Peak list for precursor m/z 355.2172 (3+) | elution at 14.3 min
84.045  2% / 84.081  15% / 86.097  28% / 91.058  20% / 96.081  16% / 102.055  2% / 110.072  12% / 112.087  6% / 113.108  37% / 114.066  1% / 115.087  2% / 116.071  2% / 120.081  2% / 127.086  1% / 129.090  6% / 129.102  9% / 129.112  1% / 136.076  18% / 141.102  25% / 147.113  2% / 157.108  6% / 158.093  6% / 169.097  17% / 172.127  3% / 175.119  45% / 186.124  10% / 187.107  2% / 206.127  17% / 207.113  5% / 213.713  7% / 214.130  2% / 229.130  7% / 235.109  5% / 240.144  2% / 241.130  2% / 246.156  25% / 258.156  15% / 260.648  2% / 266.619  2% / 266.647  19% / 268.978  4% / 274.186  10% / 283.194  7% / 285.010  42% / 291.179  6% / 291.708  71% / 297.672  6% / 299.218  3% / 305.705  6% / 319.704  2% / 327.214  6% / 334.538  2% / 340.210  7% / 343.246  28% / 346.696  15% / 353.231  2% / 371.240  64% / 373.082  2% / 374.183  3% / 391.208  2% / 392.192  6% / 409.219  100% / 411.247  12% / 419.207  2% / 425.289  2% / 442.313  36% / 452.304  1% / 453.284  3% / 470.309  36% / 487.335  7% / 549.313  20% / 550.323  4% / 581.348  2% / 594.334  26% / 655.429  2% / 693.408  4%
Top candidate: RTLVK(cam)YAR
Posterior probability: 90%
Molecular formula: C47H82N16O12 | Calculated mass: 1062.6298 Da | Source protein: Uncharacterized protein (DPMN_037637, A0A9D4RQ01) | Position in protein: 50-57 | Precursor neutral mass: 1062.630 Da | Residues the ladder does not order: R1-T2
Ions assigned: 409.22: y3, 371.24: b3, 175.12: y1, 442.31: a4, 470.31: b4, 343.25: a3, 86.10: imm(L/I), 594.33: y4, 246.16: y2, 136.08: imm(Y), 258.16: b2, 186.12: b3++, 229.13: y2-NH3, 112.09: imm(R-NH3), 158.09: y1-NH3, 392.19: y3-NH3, 297.67: y4++, 157.11: y1-H2O, 235.11: internal-YA, 207.11: internal-YA-CO, 693.41: y5, 453.28: b4-NH3, 391.21: y3-H2O, 241.13: b2-NH3, 655.43: b5, 319.70: b5-NH3++, 240.14: b2-H2O, 353.23: b3-H2O, 129.11: a1

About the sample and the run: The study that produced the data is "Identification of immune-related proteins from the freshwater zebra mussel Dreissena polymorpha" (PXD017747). The sample was taken from Dreissena polymorpha. enzyme=trypsin. Instrument | Q Exactive HF.